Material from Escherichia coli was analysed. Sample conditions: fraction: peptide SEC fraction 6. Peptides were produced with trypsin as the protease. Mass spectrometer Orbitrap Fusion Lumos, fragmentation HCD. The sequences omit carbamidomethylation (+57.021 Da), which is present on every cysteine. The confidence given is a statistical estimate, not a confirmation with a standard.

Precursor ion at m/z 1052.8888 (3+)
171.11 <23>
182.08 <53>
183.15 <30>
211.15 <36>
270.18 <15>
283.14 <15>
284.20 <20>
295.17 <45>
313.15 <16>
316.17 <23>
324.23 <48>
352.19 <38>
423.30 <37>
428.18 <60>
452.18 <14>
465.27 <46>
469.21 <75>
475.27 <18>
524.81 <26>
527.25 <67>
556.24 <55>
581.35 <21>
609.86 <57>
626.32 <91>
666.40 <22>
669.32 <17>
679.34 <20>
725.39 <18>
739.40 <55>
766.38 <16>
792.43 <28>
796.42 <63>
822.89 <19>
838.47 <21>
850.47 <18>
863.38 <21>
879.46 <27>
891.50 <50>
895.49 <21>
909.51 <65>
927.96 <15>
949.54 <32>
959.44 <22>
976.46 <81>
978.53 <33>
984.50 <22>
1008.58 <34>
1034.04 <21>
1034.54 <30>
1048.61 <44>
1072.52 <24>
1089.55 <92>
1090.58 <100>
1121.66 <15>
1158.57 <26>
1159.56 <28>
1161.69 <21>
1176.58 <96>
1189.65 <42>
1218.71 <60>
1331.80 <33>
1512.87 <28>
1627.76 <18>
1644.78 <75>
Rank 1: ALMMSTNNILSPANGEPIIVPSQDVVLGLY (0.90)
PTMs: none
Matched intensity: 54%
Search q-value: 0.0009
Neutral mass: 3155.645 Da
Cleavage: one end was not made by the enzyme
Peak assignments: y10 (1090.58), b11 (1176.58), b10 (1089.55), int. PSQDVV (626.32), b9 (976.46), int. PANGE (469.21), b16 (1644.78), int. PSQDV (527.25), int. PSQD (428.18), y1 (182.08), int. PII (324.23), y4 (465.27), y2 (295.17), y11 (1189.65), y3 (352.19), int. PIIV (423.30), y14 (1512.87), b11-NH3 (1159.56), b11-H2O (1158.57), b10-NH3 (1072.52), b3 (316.17), b9-NH3 (959.44), b8 (863.38), int. LGL (284.20), b16-NH3 (1627.76), int. PSQ (313.15), int. PAN (283.14), int. VLG (270.18)